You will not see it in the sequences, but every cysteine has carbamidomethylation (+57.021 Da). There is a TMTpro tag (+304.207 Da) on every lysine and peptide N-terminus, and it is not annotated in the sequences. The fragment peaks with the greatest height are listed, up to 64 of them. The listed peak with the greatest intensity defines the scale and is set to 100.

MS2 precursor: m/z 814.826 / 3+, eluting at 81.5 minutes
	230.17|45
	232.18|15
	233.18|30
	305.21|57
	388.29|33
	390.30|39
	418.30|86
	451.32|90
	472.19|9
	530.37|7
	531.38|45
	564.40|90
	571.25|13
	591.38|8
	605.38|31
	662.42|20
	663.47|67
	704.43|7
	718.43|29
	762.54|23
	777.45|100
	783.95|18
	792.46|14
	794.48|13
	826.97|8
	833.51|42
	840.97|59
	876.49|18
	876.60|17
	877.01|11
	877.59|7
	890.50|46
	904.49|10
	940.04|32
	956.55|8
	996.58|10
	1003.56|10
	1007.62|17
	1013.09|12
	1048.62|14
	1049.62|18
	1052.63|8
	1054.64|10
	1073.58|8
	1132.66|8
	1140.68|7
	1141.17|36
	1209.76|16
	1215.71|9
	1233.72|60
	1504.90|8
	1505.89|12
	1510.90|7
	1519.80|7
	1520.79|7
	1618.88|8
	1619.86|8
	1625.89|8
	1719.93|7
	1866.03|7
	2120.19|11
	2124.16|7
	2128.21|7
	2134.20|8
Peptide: ILMDKPEMNVVLK 0.99
Mods: only the fixed ones | Molecular formula: C92[13C]21H195N19[15N]6O28S2 | Bonds covered: 11 of 12 | Protein: Puromycin-sensitive aminopeptidase (NPEPPS, P55786) | Position in protein: 559-571 | Observed mass: 2441.456 Da
Annotated peaks: 305.21 -> tag ion; 390.30 -> a1; 418.30 -> b1; 451.32 -> y1; 472.19 -> PEMN internal; 530.37 -> KP internal; 531.38 -> b2; 564.40 -> y2; 571.25 -> PEMNV internal; 605.38 -> b5++; 662.42 -> b3; 663.47 -> y3; 718.43 -> b7++; 762.54 -> y4; 777.45 -> b4; 783.95 -> b8++; 792.46 -> LMDK internal; 833.51 -> y9++; 840.97 -> b9++; 890.50 -> b10++; 940.04 -> b11++; 956.55 -> y11++; 996.58 -> b12++; 1007.62 -> y6; 1013.09 -> y12++; 1209.76 -> b5; 1215.71 -> y8-H2O; 1233.72 -> y8

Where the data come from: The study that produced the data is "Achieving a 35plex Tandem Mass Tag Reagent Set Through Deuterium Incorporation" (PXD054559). The sample comes from Homo sapiens. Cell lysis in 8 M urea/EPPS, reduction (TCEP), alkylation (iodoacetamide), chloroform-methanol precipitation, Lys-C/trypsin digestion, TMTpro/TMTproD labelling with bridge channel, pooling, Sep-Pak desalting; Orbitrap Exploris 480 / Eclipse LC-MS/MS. Recorded for this sample: material: cells. The peptides come from proteins digested with trypsin. The data were collected using HCD fragmentation.